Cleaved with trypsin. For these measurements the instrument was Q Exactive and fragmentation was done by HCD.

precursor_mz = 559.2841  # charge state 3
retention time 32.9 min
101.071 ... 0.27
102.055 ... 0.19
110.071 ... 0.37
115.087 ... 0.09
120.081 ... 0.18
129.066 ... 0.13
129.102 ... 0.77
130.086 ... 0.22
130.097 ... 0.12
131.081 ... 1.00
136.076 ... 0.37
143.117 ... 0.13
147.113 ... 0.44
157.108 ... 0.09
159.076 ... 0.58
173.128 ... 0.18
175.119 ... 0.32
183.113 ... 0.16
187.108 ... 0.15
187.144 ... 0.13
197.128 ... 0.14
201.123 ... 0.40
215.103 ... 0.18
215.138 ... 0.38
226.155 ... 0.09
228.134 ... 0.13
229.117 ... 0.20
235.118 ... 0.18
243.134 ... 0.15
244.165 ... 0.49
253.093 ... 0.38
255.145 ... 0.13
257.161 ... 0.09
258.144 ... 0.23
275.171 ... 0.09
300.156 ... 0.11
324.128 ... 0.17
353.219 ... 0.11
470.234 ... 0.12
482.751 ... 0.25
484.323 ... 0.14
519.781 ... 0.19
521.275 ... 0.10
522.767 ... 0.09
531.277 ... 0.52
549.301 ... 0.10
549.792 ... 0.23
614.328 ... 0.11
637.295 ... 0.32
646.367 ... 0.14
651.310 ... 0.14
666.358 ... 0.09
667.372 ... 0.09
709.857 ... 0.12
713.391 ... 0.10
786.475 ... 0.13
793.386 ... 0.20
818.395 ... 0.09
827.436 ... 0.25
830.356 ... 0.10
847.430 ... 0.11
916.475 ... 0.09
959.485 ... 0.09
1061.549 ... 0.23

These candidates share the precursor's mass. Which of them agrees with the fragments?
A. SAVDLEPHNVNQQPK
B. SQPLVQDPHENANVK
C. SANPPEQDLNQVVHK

Select A (SAVDLEPHNVNQQPK). The counts of b and y ions that match are 11 for A, 1 for B and 2 for C.

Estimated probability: 99%
Marked peaks: a2 at 131.08, y1-H2O at 129.10, b2 at 159.08, y9(2+) at 531.28, y2 at 244.17, y1 at 147.11, immonium H at 110.07, immonium Q at 101.07, y7 at 827.44, y8(2+) at 482.75, b3 at 258.14, y9 at 1061.55, y1-NH3 at 130.09, immonium E at 102.06, int(VNQQ) at 470.23, y12(2+) at 709.86, y5 at 614.33, y6 at 713.39, y2-H2O at 226.16